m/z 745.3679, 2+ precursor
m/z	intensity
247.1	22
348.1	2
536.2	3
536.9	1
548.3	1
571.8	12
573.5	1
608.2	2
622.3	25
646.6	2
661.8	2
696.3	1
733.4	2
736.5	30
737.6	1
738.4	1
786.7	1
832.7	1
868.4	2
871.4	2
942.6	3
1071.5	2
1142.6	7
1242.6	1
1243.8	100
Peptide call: [+229.1629]-MSLFYAEATPM
Confidence: 99%
Other contenders: none close
Modifications: a TMT 6/10/11-plex tag on the N-terminus
Chemical formula: C65[13C]4H105N12[15N]O19S2
Monoisotopic mass: 1488.7196 Da
Precursor mass error: +1.1 ppm
Explained intensity: 73%
Cleavage: one end was not made by the enzyme
Order not shown by the fragments: M1-Y5, E7-A8, P10-M11
Fragment assignments: b9 (1243.8), prec-H2O++ (736.5), y2 (247.1), b8 (1142.6), b6 (942.6), b5 (871.4), y3 (348.1)

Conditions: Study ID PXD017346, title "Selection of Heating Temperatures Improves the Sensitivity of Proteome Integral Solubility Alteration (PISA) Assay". Taxon: Homo sapiens. Sample details: material: cell line lysate. For digestion, trypsin was used. MS instrument: Orbitrap Fusion | fragmentation: CID. Expect fragment mass errors of up to 0.5 m/z.